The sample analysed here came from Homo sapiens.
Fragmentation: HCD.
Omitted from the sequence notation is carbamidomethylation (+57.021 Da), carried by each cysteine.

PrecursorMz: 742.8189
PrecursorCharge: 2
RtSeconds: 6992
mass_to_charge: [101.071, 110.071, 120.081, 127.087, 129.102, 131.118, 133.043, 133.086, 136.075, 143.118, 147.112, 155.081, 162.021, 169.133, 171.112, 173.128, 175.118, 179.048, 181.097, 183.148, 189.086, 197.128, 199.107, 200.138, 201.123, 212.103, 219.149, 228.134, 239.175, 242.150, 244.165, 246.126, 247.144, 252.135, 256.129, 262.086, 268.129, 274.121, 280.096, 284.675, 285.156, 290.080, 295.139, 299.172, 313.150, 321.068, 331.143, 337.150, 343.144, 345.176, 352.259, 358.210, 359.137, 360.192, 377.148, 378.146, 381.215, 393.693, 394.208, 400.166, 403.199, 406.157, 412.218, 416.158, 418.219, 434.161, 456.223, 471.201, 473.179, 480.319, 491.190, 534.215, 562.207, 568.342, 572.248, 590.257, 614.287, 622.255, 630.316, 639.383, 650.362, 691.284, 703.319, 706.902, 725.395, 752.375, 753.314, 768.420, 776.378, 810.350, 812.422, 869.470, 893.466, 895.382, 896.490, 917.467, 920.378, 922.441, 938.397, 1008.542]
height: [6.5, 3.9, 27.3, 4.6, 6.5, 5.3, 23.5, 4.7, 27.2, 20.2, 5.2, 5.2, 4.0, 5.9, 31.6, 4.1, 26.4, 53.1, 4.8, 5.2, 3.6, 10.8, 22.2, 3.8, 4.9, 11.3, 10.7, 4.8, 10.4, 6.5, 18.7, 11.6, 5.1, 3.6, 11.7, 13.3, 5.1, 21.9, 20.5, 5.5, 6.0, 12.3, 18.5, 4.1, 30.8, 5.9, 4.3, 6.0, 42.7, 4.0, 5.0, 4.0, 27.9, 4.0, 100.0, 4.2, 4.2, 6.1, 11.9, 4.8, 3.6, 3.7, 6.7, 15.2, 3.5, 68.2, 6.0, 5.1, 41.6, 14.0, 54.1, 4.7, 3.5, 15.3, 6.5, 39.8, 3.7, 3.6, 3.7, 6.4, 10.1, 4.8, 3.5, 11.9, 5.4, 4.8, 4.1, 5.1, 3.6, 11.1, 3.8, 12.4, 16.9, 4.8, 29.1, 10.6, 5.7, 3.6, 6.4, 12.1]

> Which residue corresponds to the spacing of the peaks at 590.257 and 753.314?
Subtraction gives 163.057, which matches the residue mass of tyrosine (Y) (163.063).

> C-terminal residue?
Cysteine, written C.

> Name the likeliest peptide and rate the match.
ICCIGAGYVGGPTC - 0.99

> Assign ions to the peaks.
179.048  y1
280.096  y2
377.148  y3
491.190  y5
590.257  y6
753.314  y7
810.350  y8
938.397  y10
274.121  b2
895.382  b8
262.086  y2-H2O
359.137  y3-H2O
416.158  y4-H2O
473.179  y5-H2O
572.248  y6-H2O
920.378  y10-H2O
246.126  a2
406.157  a3
212.103  int GGP
242.150  int IGA
256.129  int GPT
299.172  int IGAG
313.150  int GGPT
331.143  int CIG
133.043  imm C(cam)
136.075  imm Y

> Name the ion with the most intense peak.
The signal at m/z 377.148 is annotated y3: the last 3 residues (PTC), charge 1+.

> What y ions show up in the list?
y1, y2, y3, y5, y6, y7, y8 and y10.

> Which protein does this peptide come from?
UDP-glucose 6-dehydrogenase (UGDH, O60701), residues 7 to 20.